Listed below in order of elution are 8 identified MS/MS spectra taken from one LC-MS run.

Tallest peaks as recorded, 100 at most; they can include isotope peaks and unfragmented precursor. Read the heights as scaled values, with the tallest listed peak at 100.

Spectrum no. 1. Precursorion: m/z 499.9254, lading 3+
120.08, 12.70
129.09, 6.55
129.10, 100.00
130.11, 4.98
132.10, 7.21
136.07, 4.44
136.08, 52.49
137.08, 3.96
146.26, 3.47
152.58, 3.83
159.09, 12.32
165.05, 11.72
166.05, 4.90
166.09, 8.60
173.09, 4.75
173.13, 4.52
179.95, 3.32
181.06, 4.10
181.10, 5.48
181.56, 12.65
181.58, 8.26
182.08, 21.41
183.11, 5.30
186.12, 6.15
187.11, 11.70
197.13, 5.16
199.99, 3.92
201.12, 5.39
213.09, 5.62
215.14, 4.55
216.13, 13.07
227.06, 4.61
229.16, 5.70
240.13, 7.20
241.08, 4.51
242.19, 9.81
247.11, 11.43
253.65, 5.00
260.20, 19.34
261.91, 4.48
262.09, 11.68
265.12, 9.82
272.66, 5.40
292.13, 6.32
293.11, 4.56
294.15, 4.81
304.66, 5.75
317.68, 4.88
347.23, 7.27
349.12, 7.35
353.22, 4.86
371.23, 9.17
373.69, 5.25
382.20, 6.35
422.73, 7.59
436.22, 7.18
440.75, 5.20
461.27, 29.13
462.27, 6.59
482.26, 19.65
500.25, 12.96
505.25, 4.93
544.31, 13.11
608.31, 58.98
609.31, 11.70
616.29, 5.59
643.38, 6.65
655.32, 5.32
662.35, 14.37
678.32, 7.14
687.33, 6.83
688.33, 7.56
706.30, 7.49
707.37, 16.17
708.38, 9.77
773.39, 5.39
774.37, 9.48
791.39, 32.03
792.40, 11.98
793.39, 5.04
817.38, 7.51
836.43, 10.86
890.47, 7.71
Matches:
- LKEYQEVM[Oxidation]NSKL (firm)
Modifications: oxidation on M8
Chemical formula: C65H108N16O22S
Intensity explained: 42%
Order taken from the database: L1-K2, Y4-Q5
Annotation:
- y1, 132.10
- y2, 260.20
- y3, 347.23
- y4, 461.27
- y5, 608.31
- y5 2+, 304.66
- y6, 707.37
- y7, 836.43
- b2, 242.19
- b3, 371.23
- b5, 662.35
- b6, 791.39
- b7, 890.47
- y5-CH4SO, 544.31
- y5-CH4SO 2+, 272.66
- y6-CH4SO, 643.38
- b3-H2O, 353.22
- b6-NH3, 774.37
- int. M[Oxidation]NS, 349.12
- immonium Y, 136.08
- immonium Y M+1, 137.08
- y4 M+1, 462.27
- y5 M+1, 609.31
- y6 M+1, 708.38
- b6 M+1, 792.40

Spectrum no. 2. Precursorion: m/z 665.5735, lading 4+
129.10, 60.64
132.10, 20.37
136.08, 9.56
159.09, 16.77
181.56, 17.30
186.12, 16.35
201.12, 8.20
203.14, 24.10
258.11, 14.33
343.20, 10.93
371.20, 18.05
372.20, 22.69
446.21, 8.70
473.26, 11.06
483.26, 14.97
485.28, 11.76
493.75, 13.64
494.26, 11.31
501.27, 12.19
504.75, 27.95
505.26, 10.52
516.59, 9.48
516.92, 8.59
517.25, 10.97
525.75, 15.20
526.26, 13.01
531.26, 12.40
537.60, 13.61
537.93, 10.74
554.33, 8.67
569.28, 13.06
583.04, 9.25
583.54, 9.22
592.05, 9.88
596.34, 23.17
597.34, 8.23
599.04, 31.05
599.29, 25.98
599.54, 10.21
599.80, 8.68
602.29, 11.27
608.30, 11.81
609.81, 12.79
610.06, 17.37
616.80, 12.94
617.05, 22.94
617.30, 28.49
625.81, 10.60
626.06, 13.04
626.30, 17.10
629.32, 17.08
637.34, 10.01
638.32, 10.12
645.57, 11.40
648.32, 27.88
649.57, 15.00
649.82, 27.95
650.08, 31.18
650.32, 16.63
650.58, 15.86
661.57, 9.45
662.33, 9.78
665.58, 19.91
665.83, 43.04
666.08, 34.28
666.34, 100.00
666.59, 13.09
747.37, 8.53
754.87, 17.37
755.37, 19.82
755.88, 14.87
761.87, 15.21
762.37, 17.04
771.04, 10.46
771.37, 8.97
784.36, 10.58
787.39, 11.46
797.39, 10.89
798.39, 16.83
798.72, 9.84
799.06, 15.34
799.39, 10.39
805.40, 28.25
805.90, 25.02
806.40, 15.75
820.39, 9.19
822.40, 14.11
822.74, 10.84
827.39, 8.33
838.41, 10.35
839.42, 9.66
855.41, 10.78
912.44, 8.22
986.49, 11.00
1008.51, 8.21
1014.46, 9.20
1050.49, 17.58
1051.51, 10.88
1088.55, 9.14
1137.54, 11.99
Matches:
- [Gln->pyro-Glu]-QDIKKPAEDEWGKTPDAM[Oxidation]KAAM[Oxidation]AL (good)
Modifications: cyclisation to pyroglutamate on the N-terminus, oxidation on M18 and oxidation on M22
Chemical formula: C115H183N29O39S2
Intensity explained: 37%
Order taken from the database: Q1-K5, P6-D9, W11-K13, P15-D16, A17-M22
Annotation:
- y1, 132.10
- y2, 203.14
- y8, 838.41
- y10, 1050.49
- y10 2+, 525.75
- y14 2+, 761.87
- b5, 596.34
- b9, 1008.51
- b9 2+, 504.75
- b10, 1137.54
- b10 2+, 569.28
- b13 2+, 754.87
- b14 2+, 805.40
- y10-CH4SO, 986.49
- y10-CH4SO 2+, 493.75
- y10-NH3 2+, 517.25
- p-CH4SO 4+, 649.57
- p 4+, 665.58
- immonium W, 159.09
- y10-CH4SO 2+ M+1, 494.26
- b9 2+ M+1, 505.26
- y10 2+ M+1, 526.26
- b5 M+1, 597.34
- p-CH4SO 4+ M+1, 649.82
- p-CH4SO 4+ M+2, 650.08
- p 4+ M+1, 665.83
- p 4+ M+2, 666.08
- b13 2+ M+1, 755.37
- b13 2+ M+2, 755.88
- y14 2+ M+1, 762.37
- b14 2+ M+1, 805.90
- b14 2+ M+2, 806.40
- y8 M+1, 839.42

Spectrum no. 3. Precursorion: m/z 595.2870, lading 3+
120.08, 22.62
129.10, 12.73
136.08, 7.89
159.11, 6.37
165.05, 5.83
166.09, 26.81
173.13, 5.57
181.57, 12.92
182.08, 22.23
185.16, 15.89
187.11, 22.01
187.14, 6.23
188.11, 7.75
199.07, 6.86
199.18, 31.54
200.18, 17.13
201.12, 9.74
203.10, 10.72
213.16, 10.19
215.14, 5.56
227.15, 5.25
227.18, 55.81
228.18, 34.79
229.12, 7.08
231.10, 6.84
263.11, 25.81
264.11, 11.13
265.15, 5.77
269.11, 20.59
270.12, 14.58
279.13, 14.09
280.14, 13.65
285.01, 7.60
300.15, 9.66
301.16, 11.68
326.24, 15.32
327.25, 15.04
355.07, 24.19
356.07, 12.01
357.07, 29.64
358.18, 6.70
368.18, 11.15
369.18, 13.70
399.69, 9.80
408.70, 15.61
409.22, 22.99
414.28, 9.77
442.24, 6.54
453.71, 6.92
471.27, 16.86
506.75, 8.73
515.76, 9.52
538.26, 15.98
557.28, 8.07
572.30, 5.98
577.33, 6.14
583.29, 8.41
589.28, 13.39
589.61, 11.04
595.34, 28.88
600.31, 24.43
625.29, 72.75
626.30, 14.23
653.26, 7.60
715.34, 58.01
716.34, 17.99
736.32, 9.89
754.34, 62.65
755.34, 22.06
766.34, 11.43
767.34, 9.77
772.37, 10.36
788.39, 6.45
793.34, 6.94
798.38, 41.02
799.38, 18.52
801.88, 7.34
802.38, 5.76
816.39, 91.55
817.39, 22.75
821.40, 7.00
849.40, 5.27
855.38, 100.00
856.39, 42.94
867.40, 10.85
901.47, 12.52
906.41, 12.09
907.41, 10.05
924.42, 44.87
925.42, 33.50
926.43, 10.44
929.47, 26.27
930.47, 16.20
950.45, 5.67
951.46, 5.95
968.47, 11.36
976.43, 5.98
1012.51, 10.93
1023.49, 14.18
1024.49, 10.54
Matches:
- RDSLENTLTESEARY (firm)
Modifications: none
Chemical formula: C73H118N22O30
Intensity explained: 49%
Order taken from the database: R1-N6, A13-R14
Annotation:
- y1, 182.08
- y3, 409.22
- y4, 538.26
- y5, 625.29
- y6, 754.34
- y7, 855.38
- y8, 968.47
- b6, 715.34
- b7, 816.39
- b7 2+, 408.70
- b8, 929.47
- b9 2+, 515.76
- b14 2+, 801.88
- y6-H2O, 736.32
- y8-H2O, 950.45
- b5-H2O, 583.29
- b7-H2O, 798.38
- b7-H2O 2+, 399.69
- b9-H2O, 1012.51
- b9-H2O 2+, 506.75
- a7, 788.39
- a8, 901.47
- p-H2O 3+, 589.28
- int. SL-CO, 173.13
- int. TL-CO, 187.14
- int. SL, 201.12
- int. TE-CO, 203.10
- int. TL, 215.14
- int. TE, 231.10
- immonium Y, 136.08
- y5 M+1, 626.30
- b6 M+1, 716.34
- y6 M+1, 755.34
- b7-H2O M+1, 799.38
- b14 2+ M+1, 802.38
- b7 M+1, 817.39
- y7 M+1, 856.39
- b8 M+1, 930.47

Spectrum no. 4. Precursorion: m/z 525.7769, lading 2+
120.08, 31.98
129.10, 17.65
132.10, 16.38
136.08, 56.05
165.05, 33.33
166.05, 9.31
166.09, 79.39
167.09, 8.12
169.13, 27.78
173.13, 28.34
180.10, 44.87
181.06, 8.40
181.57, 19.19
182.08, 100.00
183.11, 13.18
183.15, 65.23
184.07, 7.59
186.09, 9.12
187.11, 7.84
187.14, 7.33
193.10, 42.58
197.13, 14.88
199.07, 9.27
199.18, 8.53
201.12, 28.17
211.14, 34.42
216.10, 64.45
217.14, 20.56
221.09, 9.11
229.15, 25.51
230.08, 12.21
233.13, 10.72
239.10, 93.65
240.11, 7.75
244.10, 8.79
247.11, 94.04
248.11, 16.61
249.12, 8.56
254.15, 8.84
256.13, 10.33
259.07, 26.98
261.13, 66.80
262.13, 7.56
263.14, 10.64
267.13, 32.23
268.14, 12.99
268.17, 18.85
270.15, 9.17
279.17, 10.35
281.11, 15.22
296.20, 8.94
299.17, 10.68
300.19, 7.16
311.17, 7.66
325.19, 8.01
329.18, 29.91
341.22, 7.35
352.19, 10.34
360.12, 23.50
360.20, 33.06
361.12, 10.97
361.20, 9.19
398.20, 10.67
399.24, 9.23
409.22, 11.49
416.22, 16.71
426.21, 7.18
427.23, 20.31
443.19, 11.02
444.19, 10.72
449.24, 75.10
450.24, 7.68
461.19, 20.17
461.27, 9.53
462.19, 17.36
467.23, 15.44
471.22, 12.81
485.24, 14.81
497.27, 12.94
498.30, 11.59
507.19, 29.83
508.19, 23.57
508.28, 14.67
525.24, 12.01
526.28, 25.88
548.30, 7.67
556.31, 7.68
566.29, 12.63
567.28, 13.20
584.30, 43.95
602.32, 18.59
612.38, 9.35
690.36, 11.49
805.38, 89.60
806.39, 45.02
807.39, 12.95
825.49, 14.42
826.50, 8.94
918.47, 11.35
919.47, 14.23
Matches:
- SQISSVPIGY (firm)
Modifications: none
Chemical formula: C47H75N11O16
Intensity explained: 27%
Order taken from the database: S1-Q2
Annotation:
- y1, 182.08
- y2, 239.10
- y3, 352.19
- y4, 449.24
- y5, 548.30
- b2, 216.10
- b3, 329.18
- b4, 416.22
- b6, 602.32
- y2-H2O, 221.09
- b2-NH3, 199.07
- b3-H2O, 311.17
- b4-H2O, 398.20
- b5-H2O, 485.24
- b6-H2O, 584.30
- int. PIG, 268.17
- immonium Y, 136.08
- y2 M+1, 240.11
- y4 M+1, 450.24

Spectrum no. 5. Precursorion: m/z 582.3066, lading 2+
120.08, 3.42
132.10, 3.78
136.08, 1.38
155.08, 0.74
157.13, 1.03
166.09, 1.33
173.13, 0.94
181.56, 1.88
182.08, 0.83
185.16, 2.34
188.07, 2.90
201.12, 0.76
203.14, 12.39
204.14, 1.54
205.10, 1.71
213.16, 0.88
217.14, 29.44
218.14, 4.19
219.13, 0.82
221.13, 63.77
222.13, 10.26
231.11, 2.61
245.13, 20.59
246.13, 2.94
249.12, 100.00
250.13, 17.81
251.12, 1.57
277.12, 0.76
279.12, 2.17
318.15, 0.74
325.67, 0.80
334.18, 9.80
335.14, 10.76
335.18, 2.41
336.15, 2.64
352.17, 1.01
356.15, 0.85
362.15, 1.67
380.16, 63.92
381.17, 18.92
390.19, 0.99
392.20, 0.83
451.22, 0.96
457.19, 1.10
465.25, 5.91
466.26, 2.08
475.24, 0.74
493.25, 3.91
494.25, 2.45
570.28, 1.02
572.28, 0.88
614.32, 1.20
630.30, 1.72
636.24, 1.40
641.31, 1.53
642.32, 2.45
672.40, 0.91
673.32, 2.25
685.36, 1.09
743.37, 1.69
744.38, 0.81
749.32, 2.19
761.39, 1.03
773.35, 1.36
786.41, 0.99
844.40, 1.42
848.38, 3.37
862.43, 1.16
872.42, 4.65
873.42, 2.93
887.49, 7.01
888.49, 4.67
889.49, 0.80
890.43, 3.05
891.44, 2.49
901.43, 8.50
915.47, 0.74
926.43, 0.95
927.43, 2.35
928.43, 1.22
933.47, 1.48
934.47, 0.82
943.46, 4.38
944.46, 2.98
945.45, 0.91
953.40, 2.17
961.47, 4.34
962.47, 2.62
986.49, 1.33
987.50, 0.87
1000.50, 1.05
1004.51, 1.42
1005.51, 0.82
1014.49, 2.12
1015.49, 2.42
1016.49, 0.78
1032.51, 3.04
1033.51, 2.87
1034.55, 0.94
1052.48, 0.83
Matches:
- EFSQRLEAAL (good)
Modifications: none
Chemical formula: C51H82N14O17
Intensity explained: 38%
Order taken from the database: S3-Q4, R5-L6
Annotation:
- y1, 132.10
- y2, 203.14
- y6, 672.40
- y8, 887.49
- y9, 1034.55
- b2, 277.12
- b6, 761.39
- b7, 890.43
- b8, 961.47
- b9, 1032.51
- b5-H2O, 630.30
- b6-H2O, 743.37
- b7-H2O, 872.42
- b8-H2O, 943.46
- b9-H2O, 1014.49
- a2, 249.12
- a7, 862.43
- a8, 933.47
- a9, 1004.51
- immonium F, 120.08
- y2 M+1, 204.14
- a2 M+1, 250.13
- b6-H2O M+1, 744.38
- b7-H2O M+1, 873.42
- y8 M+1, 888.49
- y8 M+2, 889.49
- b7 M+1, 891.44
- a8 M+1, 934.47
- b8-H2O M+1, 944.46
- b8 M+1, 962.47
- b9-H2O M+1, 1015.49
- b9-H2O M+2, 1016.49
- b9 M+1, 1033.51

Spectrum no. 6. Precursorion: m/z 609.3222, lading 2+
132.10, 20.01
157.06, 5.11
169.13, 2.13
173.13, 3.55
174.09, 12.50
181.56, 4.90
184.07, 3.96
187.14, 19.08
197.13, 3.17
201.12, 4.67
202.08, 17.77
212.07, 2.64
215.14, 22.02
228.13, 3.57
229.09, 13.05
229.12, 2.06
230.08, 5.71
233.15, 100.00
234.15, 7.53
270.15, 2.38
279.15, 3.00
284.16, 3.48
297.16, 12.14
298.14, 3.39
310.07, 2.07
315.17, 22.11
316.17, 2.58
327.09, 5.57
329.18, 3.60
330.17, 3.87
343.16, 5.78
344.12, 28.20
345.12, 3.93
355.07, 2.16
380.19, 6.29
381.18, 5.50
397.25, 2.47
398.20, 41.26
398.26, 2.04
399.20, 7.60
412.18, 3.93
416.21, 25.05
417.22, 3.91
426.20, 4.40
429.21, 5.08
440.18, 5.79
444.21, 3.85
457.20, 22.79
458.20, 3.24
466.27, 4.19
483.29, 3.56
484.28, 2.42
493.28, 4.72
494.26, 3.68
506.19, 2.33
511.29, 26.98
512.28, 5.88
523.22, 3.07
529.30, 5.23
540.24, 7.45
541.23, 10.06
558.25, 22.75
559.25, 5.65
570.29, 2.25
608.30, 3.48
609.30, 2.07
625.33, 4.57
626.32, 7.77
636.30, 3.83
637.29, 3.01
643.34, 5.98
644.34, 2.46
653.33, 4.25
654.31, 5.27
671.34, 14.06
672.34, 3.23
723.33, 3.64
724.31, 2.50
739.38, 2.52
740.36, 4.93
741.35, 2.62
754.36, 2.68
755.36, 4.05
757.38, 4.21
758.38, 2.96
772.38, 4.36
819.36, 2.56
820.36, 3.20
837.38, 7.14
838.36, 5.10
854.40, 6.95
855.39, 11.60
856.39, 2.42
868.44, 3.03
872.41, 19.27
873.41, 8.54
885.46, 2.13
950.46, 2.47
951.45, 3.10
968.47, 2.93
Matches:
- NSLTINNDITL (firm)
Modifications: none
Chemical formula: C51H88N14O20
Intensity explained: 68%
Order taken from the database: N1-S2
Annotation:
- y1, 132.10
- y2, 233.15
- b2, 202.08
- b3, 315.17
- b4, 416.21
- b5, 529.30
- b6, 643.34
- b7, 757.38
- b8, 872.41
- y2-H2O, 215.14
- y6-H2O, 671.34
- y8-H2O, 885.46
- b2-H2O, 184.07
- b3-H2O, 297.16
- b3-NH3, 298.14
- b4-H2O, 398.20
- b5-H2O, 511.29
- b6-H2O, 625.33
- b6-NH3, 626.32
- b7-NH3, 740.36
- b8-H2O, 854.40
- b8-NH3, 855.39
- b9-NH3, 968.47
- a2, 174.09
- int. SL-CO, 173.13
- int. SL, 201.12
- int. IN, 228.13
- int. NN, 229.09
- int. DI, 229.12
- int. ND, 230.08
- int. TIN, 329.18
- int. DIT, 330.17
- int. NDI, 343.16
- int. NND, 344.12
- int. NDIT, 444.21
- int. INND, 457.20
- y2 M+1, 234.15
- b3 M+1, 316.17
- int. NND M+1, 345.12
- b4 M+1, 417.22
- int. INND M+1, 458.20
- b6 M+1, 644.34
- y6-H2O M+1, 672.34
- b8-NH3 M+1, 856.39
- b8 M+1, 873.41

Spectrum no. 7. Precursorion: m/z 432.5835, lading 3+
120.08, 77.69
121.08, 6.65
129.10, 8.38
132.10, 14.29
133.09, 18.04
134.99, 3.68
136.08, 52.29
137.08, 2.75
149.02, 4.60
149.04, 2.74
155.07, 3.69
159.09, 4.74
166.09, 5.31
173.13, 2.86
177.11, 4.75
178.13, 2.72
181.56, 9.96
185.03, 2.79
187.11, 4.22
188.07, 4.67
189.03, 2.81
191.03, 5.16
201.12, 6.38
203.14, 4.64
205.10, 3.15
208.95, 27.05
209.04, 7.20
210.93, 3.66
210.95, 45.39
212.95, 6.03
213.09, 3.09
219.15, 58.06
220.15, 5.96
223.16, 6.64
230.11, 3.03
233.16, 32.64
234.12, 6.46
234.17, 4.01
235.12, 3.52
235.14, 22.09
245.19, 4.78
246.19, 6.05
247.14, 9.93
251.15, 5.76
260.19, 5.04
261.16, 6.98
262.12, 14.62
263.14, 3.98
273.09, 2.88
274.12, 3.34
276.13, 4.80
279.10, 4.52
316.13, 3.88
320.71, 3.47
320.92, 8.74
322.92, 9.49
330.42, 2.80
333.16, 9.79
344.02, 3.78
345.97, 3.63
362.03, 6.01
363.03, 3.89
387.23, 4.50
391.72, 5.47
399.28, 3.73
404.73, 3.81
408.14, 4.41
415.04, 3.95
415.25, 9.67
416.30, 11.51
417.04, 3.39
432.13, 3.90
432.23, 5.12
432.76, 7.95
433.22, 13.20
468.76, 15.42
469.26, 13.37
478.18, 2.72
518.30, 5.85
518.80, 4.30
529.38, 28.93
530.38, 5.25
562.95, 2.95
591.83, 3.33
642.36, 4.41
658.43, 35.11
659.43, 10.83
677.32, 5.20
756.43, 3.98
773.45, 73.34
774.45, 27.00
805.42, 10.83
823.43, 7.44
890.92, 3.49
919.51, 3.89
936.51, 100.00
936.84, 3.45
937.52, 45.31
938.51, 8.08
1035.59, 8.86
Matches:
- IFVYDEIRKL (firm)
Modifications: none
Chemical formula: C62H98N14O16
Intensity explained: 64%
Order taken from the database: none
Annotation:
- y1, 132.10
- y2, 260.19
- y3, 416.30
- y4, 529.38
- y5, 658.43
- y6, 773.45
- y6 2+, 387.23
- y7, 936.51
- y7 2+, 468.76
- y8, 1035.59
- y8 2+, 518.30
- y9 2+, 591.83
- b2, 261.16
- y3-NH3, 399.28
- y5-H2O 2+, 320.71
- y6-NH3, 756.43
- a2, 233.16
- int. FV-CO, 219.15
- int. VY-CO, 235.14
- int. FV, 247.14
- int. VY, 263.14
- int. YD, 279.10
- int. YDE, 408.14
- immonium F, 120.08
- immonium Y, 136.08
- immonium F M+1, 121.08
- immonium Y M+1, 137.08
- int. FV-CO M+1, 220.15
- a2 M+1, 234.17
- y7 2+ M+1, 469.26
- y8 2+ M+1, 518.80
- y4 M+1, 530.38
- y5 M+1, 659.43
- y6 M+1, 774.45
- y7 M+1, 937.52
- y7 M+2, 938.51

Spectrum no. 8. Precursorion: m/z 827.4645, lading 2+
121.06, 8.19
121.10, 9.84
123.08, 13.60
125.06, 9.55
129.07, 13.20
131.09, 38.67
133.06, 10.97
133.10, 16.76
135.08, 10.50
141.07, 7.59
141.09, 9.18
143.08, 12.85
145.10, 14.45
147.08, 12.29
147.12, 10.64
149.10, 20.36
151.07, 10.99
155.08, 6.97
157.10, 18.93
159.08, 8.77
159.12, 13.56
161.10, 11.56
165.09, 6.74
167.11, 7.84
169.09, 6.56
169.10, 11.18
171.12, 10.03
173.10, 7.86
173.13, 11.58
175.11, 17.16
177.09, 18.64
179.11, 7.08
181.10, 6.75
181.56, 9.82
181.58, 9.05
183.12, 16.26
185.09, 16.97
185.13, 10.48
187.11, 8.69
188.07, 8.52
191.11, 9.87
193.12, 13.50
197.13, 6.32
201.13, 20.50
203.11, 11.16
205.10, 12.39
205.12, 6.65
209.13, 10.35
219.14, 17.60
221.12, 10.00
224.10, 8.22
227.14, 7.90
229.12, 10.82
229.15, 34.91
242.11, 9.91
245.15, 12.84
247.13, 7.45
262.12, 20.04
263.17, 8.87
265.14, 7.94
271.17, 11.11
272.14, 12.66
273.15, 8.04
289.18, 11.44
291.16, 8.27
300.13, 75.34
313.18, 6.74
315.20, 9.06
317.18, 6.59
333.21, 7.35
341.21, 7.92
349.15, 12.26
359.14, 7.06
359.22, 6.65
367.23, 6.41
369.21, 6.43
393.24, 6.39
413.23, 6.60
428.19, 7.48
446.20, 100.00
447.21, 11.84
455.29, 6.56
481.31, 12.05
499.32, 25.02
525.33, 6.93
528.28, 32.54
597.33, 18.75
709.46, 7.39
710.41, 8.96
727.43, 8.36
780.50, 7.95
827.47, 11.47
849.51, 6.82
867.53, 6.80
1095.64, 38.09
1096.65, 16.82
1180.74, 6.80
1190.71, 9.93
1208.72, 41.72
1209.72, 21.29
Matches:
- KGLTVPIASIDIPSGW (firm)
Modifications: none
Chemical formula: C77H124N18O22
Intensity explained: 30%
Order taken from the database: K1-V5, P6-I7, I10-D11
Annotation:
- y1, 205.10
- y2, 262.12
- y3, 349.15
- y4, 446.20
- b5, 499.32
- b7, 709.46
- b8, 780.50
- b9, 867.53
- b11, 1095.64
- b12, 1208.72
- y4-H2O, 428.19
- b5-H2O, 481.31
- b12-H2O, 1190.71
- p 2+, 827.47
- int. PSG-H2O, 224.10
- int. PSG, 242.11
- int. PIAS, 369.21
- int. PIASID, 597.33
- y4 M+1, 447.21
- b11 M+1, 1096.65
- b12 M+1, 1209.72

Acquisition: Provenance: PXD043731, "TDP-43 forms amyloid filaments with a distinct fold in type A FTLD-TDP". This sample is of Homo sapiens origin. Proteolytic enzyme: chymotrypsin. Measured on Orbitrap Eclipse (HCD).